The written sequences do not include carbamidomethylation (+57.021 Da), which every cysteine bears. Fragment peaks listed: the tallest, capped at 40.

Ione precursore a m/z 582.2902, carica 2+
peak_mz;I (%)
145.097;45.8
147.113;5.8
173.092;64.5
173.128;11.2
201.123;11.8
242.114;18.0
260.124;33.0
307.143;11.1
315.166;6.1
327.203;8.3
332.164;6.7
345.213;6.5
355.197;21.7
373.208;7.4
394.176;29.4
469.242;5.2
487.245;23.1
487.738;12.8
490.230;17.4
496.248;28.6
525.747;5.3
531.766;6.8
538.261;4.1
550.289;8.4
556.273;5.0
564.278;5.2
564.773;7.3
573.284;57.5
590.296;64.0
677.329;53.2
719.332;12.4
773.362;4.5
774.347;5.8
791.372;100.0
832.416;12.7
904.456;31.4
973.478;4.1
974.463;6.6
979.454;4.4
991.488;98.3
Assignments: y1 = 147.113; y2 = 307.143; y3 = 394.176; y5 = 590.296; y6 = 677.329; y7 = 791.372; y8 = 904.456; y9 = 991.488; y9²⁺ = 496.248; y10²⁺ = 531.766; b2 = 173.092; b3 = 260.124; b4 = 373.208; y7-H2O = 773.362; y7-NH3 = 774.347; y9-H2O = 973.478; y9-NH3 = 974.463; y9-NH3²⁺ = 487.738; b3-H2O = 242.114; b4-H2O = 355.197; b5-H2O = 469.242; b6-H2O = 556.273; a2 = 145.097; a4 = 345.213; precursor-H2O²⁺ = 573.284; int(SL-CO) = 173.128; int(SL) = 201.123; int(SLN) = 315.166
ID: TASLNSPVSCK, probability 0.99
Mods: only the fixed ones
Chemical formula: C47H82N14O18S
Calculated monoisotopic mass: 1162.5652 Da
Explained intensity: 87%
Observed mass: 1162.566 Da

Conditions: Conditions of this sample: run type: standard. Fragmentation method: HCD. The peptides are synthetic standards.